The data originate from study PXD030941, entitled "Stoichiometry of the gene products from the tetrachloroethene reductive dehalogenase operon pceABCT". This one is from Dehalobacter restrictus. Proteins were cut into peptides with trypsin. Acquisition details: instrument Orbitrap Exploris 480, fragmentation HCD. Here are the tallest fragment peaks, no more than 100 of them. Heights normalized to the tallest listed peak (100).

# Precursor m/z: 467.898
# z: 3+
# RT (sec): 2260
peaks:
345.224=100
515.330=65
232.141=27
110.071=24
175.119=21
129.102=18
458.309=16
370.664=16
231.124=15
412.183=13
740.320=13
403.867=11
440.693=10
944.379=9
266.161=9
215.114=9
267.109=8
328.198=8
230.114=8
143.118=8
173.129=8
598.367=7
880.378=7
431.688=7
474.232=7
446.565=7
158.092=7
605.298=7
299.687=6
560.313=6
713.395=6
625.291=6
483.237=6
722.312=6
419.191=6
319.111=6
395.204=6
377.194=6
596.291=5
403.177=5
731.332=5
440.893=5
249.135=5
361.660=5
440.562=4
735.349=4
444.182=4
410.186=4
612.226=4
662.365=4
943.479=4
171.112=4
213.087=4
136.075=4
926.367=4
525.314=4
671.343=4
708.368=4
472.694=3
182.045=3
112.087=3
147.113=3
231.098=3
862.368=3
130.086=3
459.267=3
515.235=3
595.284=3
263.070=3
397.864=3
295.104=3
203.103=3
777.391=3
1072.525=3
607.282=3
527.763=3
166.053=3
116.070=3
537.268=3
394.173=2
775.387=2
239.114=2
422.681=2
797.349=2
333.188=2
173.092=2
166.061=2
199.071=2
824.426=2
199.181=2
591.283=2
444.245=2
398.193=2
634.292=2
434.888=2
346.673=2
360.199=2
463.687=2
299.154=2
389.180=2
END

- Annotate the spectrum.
  175.119 y1
232.141 y2
345.224 y3
458.309 y4
515.330 y5
662.365 y6
777.391 y7
266.161 b2
395.204 b3
625.291 b5
740.320 b6
370.664 b6++
444.182 b7++
944.379 b8
472.694 b8++
158.092 y1-NH3
215.114 y2-NH3
328.198 y3-NH3
598.367 y6-CH4SO
713.395 y7-CH4SO
943.479 y9-CH4SO
1072.525 y10-CH4SO
249.135 b2-NH3
377.194 b3-H2O
607.282 b5-H2O
722.312 b6-H2O
361.660 b6-H2O++
880.378 b8-CH4SO
926.367 b8-H2O
463.687 b8-H2O++
446.565 parent-CH4SO+++
143.118 internal-GI-CO
171.112 internal-GI
203.103 internal-ET-CO
213.087 internal-ET-H2O
231.098 internal-ET
239.114 internal-HE-CO
263.070 internal-DM(ox)
267.109 internal-HE
110.071 H immonium
112.087 R-NH3 immonium

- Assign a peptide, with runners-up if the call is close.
  KHETEDM(ox)GILGR
Conf.: 99%

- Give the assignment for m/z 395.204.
  Peak m/z 395.204 -> b3: the first 3 residues (KHE), charge 1+.